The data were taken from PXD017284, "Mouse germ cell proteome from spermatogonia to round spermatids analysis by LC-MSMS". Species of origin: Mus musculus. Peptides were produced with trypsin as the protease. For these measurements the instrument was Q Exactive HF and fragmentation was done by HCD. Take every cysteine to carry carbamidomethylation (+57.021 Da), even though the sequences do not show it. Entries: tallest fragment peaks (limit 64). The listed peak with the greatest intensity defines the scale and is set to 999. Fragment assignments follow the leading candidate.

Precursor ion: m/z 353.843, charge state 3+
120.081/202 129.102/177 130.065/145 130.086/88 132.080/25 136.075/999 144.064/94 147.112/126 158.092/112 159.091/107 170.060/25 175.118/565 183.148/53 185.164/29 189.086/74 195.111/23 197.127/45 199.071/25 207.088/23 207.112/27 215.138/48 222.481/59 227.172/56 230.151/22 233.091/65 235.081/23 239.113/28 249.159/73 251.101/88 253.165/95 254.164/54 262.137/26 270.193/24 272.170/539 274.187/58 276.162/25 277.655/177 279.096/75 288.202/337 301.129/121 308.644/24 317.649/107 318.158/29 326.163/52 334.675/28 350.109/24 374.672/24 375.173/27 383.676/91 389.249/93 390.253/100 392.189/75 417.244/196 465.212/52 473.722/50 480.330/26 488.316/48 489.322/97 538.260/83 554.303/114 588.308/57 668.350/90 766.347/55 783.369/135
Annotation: 136.075 (Imm-Y), 158.092 (y_1-NH3), 175.118 (y_1), 249.159 (a_2), 251.101 (int YN[Deamidated]-CO), 270.193 (y_2-H2O), 277.655 (y_4++), 279.096 (int YN[Deamidated]), 288.202 (y_2), 326.163 (y_5-NH3++), 334.675 (y_5++), 383.676 (y_6-NH3++), 417.244 (y_3), 465.212 (y_7-NH3++), 473.722 (y_7++), 554.303 (y_4), 668.350 (y_5), 766.347 (y_6-NH3), 783.369 (y_6)
Top hit: LYN[Deamidated]NHEIR
P(correct): 0.98
Modifications: deamidation on N3
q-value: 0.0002
Precursor neutral mass: 1058.507 Da